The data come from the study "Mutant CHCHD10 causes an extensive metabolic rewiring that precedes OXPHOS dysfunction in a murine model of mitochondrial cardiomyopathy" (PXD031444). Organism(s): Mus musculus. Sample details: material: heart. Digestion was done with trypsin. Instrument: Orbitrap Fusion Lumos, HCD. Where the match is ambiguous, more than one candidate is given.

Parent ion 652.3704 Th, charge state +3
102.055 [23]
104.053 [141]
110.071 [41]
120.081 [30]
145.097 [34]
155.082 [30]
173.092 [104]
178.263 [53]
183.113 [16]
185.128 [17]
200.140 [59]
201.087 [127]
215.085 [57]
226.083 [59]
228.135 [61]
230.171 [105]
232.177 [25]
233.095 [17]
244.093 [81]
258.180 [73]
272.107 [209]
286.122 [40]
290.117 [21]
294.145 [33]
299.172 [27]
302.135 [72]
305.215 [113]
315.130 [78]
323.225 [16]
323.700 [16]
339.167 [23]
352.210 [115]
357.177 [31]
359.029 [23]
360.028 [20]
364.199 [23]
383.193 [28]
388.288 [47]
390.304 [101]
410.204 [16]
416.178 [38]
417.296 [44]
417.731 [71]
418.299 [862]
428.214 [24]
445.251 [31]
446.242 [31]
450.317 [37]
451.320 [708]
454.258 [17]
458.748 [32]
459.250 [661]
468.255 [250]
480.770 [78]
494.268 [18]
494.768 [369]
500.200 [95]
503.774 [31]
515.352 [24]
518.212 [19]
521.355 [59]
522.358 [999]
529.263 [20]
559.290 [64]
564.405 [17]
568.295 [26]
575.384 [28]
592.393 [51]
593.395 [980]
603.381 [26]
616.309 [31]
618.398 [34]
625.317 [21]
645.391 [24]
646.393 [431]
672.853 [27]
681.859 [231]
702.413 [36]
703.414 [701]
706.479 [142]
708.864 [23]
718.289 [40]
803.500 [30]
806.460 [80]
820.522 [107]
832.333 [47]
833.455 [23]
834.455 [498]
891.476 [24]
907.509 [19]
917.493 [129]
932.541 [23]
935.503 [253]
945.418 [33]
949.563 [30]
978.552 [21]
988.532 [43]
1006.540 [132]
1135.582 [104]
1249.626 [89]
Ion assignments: 451.320 y1 +K[TMTpro]; 522.358 y2 +A; 593.395 y3 +A; 706.479 y4 +L; 820.522 y5 +N; 949.563 y6 +E; 418.299 b1 +[TMTpro]-L; 515.352 b2 +P; 646.393 b3 +M; 703.414 b4 +G; 834.455 b5 +M; 935.503 b6 +T; 1006.540 b7 +A; 1135.582 b8 +E; 1249.626 b9 +N; 575.384 y3-H2O; 803.500 y5-NH3; 932.541 y6-NH3; 917.493 b6-H2O; 988.532 b7-H2O; 390.304 a1; 618.398 a3; 806.460 a5; 907.509 a6; 978.552 a7; 145.097 int. TA-CO; 155.082 int. TA-H2O; 173.092 int. TA; 185.128 int. LA; 200.140 int. NL-CO; 201.087 int. AE; 215.085 int. MT-H2O; 226.083 int. EN-H2O; 228.135 int. NL; 233.095 int. MT; 244.093 int. EN; 272.107 int. GMT-H2O; 286.122 int. PMG; 290.117 int. GMT; 299.172 int. NLA; 302.135 int. TAE; 315.130 int. AEN; 339.167 int. ENL-H2O; 357.177 int. ENL; 416.178 int. TAEN; 428.214 int. AENL; 518.212 int. PMGMT; 102.055 immonium E; 104.053 immonium M; 305.215 cleaved tag
Peptide: [TMTpro]-LPMGMTAENLAAK[TMTpro]
Confidence in the match: 0.99
Modified residues: a TMTpro tag on the N-terminus and a TMTpro tag on K13
Molecular formula: C73[13C]14H149N17[15N]4O24S2
Share of listed intensity explained: 71%
Cleavages seen: 12 of 12
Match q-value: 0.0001
From protein: 3-ketoacyl-CoA thiolase, mitochondrial (Acaa2, Q8BWT1)
Species: Mus musculus
Measured neutral mass: 1954.089 Da
Stretches of unproven order: none